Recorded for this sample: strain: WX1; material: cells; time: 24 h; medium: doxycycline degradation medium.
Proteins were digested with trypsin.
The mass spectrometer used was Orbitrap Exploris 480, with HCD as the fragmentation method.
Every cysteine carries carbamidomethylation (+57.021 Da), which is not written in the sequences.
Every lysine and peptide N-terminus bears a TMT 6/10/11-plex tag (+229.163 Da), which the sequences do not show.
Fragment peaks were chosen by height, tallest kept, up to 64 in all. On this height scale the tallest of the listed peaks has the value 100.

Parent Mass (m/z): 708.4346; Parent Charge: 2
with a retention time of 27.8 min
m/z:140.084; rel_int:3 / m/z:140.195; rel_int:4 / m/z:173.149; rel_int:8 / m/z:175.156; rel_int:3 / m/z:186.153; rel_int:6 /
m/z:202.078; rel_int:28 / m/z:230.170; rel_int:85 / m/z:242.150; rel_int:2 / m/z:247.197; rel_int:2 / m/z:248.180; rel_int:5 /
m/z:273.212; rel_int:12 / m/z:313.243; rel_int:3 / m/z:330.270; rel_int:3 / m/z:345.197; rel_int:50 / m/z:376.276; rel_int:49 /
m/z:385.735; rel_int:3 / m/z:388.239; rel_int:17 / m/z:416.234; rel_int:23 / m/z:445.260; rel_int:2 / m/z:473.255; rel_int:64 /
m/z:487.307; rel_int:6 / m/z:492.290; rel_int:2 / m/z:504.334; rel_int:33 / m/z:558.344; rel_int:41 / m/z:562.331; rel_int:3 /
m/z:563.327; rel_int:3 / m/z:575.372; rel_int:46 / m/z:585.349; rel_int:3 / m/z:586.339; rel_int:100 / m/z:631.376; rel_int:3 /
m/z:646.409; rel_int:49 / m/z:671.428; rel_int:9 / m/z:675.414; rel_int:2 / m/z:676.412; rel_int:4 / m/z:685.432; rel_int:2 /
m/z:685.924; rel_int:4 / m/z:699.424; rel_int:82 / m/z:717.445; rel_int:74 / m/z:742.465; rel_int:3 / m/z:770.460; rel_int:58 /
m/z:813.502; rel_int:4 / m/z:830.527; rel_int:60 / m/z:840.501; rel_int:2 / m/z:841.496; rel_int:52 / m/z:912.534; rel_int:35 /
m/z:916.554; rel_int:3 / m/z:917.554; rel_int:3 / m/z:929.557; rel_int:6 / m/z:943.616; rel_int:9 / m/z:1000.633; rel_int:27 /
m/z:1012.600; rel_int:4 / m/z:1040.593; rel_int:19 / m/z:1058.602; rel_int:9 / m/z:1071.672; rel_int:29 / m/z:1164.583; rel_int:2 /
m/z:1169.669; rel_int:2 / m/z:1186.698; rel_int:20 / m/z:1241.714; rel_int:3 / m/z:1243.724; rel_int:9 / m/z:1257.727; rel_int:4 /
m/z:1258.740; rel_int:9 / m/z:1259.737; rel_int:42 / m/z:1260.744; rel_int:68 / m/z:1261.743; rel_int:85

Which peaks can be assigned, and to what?
376.276 (y1) | 504.334 (y2) | 575.372 (y3) | 646.409 (y4) | 717.445 (y5) | 830.527 (y6) | 943.616 (y7) | 1000.633 (y8) | 1071.672 (y9) | 345.197 (b1) | 416.234 (b2) | 473.255 (b3) | 586.339 (b4) | 699.424 (b5) | 770.460 (b6) | 841.496 (b7) | 912.534 (b8) | 1040.593 (b9) | 487.307 (y2-NH3) | 558.344 (y3-NH3) | 813.502 (y6-NH3) | 388.239 (a2) | 445.260 (a3) | 671.428 (a5) | 742.465 (a6) | 1012.600 (a9) | 242.150 (internal-AGI) | 230.170 (tag ion)

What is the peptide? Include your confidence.
DAGIIAAAQK
Reliability: very high, 99%

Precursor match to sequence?
With a calculated m/z of 708.4348, the error comes to -0.2 ppm.

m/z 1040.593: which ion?
The ion b9 accounts for m/z 1040.593: the first 9 residues (DAGIIAAAQ), charge 1+.